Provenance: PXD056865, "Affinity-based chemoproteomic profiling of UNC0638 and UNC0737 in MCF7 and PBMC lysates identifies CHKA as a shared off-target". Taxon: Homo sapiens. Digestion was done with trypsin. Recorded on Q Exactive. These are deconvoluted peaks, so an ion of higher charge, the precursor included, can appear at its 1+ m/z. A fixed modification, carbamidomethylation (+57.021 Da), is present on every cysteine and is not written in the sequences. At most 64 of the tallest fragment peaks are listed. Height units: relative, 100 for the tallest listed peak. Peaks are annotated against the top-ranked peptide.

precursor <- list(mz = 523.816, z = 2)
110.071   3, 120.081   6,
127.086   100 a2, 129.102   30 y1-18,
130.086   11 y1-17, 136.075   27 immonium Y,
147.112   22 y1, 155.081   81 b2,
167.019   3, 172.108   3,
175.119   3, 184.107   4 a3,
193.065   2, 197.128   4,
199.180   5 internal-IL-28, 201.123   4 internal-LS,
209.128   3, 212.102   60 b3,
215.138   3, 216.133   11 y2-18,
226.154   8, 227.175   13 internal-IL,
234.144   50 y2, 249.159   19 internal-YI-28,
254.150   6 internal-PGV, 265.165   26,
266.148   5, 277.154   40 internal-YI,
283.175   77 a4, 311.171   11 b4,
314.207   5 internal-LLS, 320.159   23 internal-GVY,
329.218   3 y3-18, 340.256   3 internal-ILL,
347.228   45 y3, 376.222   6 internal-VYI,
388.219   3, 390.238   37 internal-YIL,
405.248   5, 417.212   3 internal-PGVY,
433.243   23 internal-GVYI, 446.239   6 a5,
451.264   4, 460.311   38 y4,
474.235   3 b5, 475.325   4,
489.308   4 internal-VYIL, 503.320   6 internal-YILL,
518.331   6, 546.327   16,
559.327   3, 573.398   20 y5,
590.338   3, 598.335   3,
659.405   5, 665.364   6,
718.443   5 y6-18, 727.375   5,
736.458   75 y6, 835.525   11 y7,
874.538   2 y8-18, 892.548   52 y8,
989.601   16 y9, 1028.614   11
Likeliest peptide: GPGVYILLSK (99%)
Mods: none
Molecular formula: C50H83N11O13
Monoisotopic mass: 1045.6172 Da
Bond coverage: 9 of 9
Organism: Homo sapiens
Observed mass: 1045.617 Da
Stretches of unproven order: none